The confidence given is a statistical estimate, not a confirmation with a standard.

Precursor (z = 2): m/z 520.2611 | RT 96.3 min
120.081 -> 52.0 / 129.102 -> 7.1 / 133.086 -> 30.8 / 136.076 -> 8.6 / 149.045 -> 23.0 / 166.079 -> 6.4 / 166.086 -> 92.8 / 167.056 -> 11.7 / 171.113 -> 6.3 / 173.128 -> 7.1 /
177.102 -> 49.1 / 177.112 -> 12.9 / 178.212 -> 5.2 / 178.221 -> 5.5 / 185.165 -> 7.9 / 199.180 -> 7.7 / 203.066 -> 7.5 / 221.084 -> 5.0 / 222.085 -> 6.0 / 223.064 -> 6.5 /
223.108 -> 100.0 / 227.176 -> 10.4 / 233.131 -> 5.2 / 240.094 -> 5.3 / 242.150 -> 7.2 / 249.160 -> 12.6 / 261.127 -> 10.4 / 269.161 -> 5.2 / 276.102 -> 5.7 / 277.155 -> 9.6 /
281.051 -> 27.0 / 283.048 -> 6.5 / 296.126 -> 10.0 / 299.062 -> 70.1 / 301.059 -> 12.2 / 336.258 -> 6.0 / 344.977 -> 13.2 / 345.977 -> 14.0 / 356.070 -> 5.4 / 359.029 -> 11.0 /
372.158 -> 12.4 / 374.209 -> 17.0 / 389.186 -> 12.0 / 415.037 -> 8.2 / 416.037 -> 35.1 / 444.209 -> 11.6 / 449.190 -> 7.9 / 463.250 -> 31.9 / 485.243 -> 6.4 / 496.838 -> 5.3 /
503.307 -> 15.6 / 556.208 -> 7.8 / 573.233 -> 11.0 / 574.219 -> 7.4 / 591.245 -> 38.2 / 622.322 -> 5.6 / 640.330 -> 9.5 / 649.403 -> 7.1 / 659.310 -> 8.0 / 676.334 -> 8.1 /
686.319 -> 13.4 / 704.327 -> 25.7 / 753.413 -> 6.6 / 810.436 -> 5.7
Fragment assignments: y1 166.086 | y2 223.108 | b2 203.066 | b4 444.209 | b5 591.245 | b6 704.327 | b5-H2O 573.233 | b5-NH3 574.219 | b6-CH4SO 640.330 | b6-H2O 686.319 | b7-CH4SO 753.413 | b8-CH4SO 810.436 | a6 676.334 | internal-M(ox)LL 374.209 | internal-LQM(ox) 389.186 | imm. F 120.081
Candidate: SDLQM(ox)LLGF
How sure: high
Elemental formula: C46H74N10O15S; Calculated mass: 1038.5056 Da; Mass error: +2.0 ppm; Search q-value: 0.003; Species: Homo sapiens; Order not shown by the fragments: S1-D2, L3-Q4

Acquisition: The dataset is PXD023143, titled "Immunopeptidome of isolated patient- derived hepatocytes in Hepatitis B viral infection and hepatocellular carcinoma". Taxon: Homo sapiens. Experimental condition: extract: HLA-I bound peptides (immunoprecipitation). Keep in mind that nobody digested this sample with a protease before measuring it. The peptide ions were fragmented by HCD; the mass spectrometer was Orbitrap Fusion Lumos.